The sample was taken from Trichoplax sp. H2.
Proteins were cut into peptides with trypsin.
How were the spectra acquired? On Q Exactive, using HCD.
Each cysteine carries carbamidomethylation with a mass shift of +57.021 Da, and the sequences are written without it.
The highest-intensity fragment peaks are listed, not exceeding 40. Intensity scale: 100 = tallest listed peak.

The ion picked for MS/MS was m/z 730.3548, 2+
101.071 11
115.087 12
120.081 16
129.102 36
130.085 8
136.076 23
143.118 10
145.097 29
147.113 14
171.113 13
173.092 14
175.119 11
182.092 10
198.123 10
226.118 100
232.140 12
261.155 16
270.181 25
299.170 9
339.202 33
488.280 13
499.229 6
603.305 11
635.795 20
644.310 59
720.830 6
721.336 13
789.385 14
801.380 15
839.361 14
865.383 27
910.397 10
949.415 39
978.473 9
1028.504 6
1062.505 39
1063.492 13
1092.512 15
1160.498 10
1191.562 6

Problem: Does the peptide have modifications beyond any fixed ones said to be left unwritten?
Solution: None.

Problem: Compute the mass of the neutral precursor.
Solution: The m/z less the proton mass (1.00728), all multiplied by 2, is 1458.695 Da.

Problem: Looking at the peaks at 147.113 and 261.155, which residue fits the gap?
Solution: With a residue mass of 114.043, asparagine (N) matches the gap of 114.042.

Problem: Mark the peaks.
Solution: y1 147.11, y2 261.16, y4 488.28, y5 603.31, y6 789.39, y7 949.42, y8 1062.51, y10(2+) 644.31, b2 173.09, y1-18 129.10, y1-17 130.09, y10-17(2+) 635.80, a2 145.10, parent-18(2+) 721.34, internal PQI 339.20, internal PQIC 499.23, immonium Q 101.07

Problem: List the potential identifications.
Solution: TAPQICWDNLNK
Conf.: confident

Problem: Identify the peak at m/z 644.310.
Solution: The peak at m/z 644.310 is y10(2+): the last 10 residues (PQICWDNLNK), charge 2+.

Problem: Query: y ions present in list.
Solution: y1, y2, y4, y5, y6, y7, y8 and y10.

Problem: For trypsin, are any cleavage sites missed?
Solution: Count: 0.